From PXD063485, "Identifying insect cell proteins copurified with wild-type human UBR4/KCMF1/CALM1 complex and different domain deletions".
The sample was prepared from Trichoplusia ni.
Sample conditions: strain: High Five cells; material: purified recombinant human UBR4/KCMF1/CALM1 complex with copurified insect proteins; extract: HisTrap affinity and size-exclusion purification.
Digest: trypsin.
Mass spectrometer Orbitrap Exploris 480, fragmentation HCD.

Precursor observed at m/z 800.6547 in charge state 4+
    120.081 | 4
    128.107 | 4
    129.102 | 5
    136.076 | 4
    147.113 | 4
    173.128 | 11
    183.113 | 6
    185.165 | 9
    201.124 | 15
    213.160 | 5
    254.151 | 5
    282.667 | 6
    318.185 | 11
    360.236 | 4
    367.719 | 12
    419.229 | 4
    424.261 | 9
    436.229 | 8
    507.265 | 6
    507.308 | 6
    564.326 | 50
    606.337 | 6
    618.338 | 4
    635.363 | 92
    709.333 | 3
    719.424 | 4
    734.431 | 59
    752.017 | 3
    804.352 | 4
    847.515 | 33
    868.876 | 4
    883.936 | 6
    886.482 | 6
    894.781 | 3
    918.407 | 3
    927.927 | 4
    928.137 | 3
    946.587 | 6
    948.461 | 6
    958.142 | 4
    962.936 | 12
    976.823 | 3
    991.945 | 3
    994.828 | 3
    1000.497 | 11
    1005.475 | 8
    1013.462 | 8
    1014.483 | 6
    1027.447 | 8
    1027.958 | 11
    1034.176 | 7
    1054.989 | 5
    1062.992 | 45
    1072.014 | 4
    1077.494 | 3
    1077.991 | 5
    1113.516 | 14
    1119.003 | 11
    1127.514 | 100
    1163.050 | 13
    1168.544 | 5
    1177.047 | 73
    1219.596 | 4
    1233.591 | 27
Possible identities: {"VTAFVPRDGC(+57.02)LNH(+57.02)IEENDEVLVAGFGRK": "55%", "VTAFVPRDGC(+57.02)LNHIE(+57.02)ENDEVLVAGFGRK": "15%"}
Localization is not certain.
Neutral mass: 3198.590 Da
Fragment assignments, assuming the first: 120.081 imm F; 129.102 y1-H2O; 147.113 y1; 173.128 a2; 183.113 b2-H2O; 185.165 internal VL-CO; 201.124 b2; 213.160 internal VL; 282.667 y5(2+); 318.185 y6(2+); 360.236 y3; 367.719 y7(2+); 419.229 b4; 424.261 y8(2+); 507.308 y4; 564.326 y5; 618.338 y6-NH3; 635.363 y6; 734.431 y7; 752.017 b19(3+); 847.515 y8; 883.936 b15(2+); 886.482 b8; 894.781 y23(3+); 946.587 y9; 948.461 b16(2+); 976.823 y25(3+); 1000.497 y26(3+); 1005.475 b17(2+); 1034.176 y27(3+); 1062.992 b18(2+); 1119.003 b19-NH3(2+); 1127.514 b19(2+); 1168.544 b20-NH3(2+); 1177.047 b20(2+); 1233.591 b21(2+)